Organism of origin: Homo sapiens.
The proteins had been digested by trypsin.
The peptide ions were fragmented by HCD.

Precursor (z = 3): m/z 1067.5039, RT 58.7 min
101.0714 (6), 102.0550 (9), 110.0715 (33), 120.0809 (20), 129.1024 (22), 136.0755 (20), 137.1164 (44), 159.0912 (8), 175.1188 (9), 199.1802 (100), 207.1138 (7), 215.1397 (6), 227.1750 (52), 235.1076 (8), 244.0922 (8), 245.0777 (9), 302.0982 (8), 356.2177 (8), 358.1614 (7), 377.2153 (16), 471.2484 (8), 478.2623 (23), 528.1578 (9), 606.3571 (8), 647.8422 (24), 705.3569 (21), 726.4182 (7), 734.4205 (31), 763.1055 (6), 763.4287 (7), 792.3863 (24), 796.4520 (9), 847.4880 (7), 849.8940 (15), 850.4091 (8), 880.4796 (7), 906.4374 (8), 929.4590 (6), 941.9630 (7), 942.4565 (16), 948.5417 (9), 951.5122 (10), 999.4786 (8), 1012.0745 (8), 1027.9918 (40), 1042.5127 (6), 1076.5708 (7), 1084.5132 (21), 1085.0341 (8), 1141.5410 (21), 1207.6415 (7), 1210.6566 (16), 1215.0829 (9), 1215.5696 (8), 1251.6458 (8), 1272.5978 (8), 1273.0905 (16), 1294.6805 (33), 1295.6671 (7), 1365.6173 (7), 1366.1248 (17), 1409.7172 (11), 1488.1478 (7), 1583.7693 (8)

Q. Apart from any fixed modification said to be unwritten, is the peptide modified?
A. Yes, specifically deamidation on N18.

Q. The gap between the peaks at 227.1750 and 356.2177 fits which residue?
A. Observed difference: 129.0427. Matching residue: glutamate (E). Residue mass: 129.0426.

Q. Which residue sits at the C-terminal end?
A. Arginine (R).

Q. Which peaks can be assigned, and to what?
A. Q immonium at 101.07 | E immonium at 102.06 | F immonium at 120.08 | y1 at 175.12 | a2 at 199.18 | TI internal at 215.14 | b2 at 227.18 | GDA internal at 244.09 | ED internal at 245.08 | EDG internal at 302.10 | b3 at 356.22 | LED internal at 358.16 | y3 at 377.22 | b4 at 471.25 | y4 at 478.26 | y5 at 606.36 | y11++ at 647.84 | y12++ at 705.36 | y6 at 734.42 | y14++ at 792.39 | y7 at 847.49 | y15++ at 849.89 | y16++ at 906.44 | y17++ at 941.96 | y8 at 948.54 | y18++ at 999.48 | y19++ at 1027.99 | y20++ at 1084.51 | y21++ at 1141.54 | y10 at 1207.64 | y22++ at 1215.08 | y23++ at 1272.60 | y23++ 13C at 1273.09 | y11 at 1294.68 | y25++ at 1365.62 | y25++ 13C at 1366.12 | y12 at 1409.72 | y14 at 1583.77

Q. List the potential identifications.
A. LLEDGEDFNLGDALDSSN(deam)SMQTIQKTTTR
Match confidence: secure, 99%
Could also be: -

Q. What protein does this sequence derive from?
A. Keratin, type I cytoskeletal 18 (KRT18, P05783), residues 383 to 411.

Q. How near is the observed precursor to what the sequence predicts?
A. Theoretical m/z = 1067.5015, thus error = +2.2 ppm.

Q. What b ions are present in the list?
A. b2, b3 and b4.